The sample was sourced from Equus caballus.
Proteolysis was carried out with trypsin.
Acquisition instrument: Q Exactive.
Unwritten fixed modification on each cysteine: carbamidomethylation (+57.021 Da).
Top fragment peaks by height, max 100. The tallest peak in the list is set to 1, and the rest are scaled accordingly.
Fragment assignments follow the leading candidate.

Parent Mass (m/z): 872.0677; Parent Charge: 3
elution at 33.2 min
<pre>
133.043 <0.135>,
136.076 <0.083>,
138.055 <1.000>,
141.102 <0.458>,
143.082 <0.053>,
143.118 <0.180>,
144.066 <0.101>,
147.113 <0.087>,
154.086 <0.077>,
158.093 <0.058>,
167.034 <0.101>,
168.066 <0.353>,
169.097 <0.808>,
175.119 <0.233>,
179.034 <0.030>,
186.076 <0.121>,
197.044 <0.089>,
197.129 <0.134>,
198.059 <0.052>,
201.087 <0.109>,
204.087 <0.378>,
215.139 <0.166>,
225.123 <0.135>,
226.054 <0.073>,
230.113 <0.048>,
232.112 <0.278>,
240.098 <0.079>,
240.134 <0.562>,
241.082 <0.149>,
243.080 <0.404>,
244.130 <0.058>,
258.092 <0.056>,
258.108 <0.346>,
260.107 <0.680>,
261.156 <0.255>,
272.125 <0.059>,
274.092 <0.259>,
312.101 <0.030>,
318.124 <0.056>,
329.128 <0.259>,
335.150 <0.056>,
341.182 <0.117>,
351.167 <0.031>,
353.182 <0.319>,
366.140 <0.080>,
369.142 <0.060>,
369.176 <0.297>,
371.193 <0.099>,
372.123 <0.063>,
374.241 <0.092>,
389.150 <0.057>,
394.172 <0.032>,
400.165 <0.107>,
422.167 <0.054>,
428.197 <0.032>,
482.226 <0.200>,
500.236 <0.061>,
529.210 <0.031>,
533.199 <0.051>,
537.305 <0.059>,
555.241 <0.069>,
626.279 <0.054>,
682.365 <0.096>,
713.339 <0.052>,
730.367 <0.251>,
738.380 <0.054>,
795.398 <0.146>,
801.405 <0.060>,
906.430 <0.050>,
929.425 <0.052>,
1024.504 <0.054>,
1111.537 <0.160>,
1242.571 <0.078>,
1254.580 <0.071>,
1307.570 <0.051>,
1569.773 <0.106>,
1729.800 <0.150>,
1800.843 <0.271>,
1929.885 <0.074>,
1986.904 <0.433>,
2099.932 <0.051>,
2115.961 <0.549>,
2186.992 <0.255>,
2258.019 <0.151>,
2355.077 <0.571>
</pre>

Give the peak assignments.
175.119: y1+ +R; 335.150: y2+ +C; 730.367: y6+; 801.405: y7+ +A; 1569.773: y15+; 1729.800: y16+ +C; 1800.843: y17+ +A; 1929.885: y18+ +E; 1986.904: y19+ +G; 2115.961: y20+ +E; 2186.992: y21+ +A; 2258.019: y22+ +A; 2355.077: y23+ +P; 260.107: b2+ +VC; 428.197: b4+ +PA; 158.093: y1-NH3+; 318.124: y2-NH3+; 713.339: y6-NH3+; 1254.580: y11-NH3+; 240.098: int(AEG-H2O); 240.134: int(PAA); 258.108: int(AEG); 272.125: int(AAE); 329.128: int(CPA); 369.176: int(PAAE); 400.165: int(CPAA); 555.241: int(PAAEGE); 133.043: imm(C(cam))

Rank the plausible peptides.
VCPAAEGEACGGALGRPCAPGLQCR - firm
Probable second peptide in the scan: ELQEMSTQGSNYINK (2+), giving 147.113: y1+; 261.156: y2+; 371.193: b3+; 374.241: y3+; 500.236: b4+; 537.305: y4+; 738.380: y6+; 795.398: y7+; 1024.504: y9+; 1111.537: y10+; 1242.571: y11+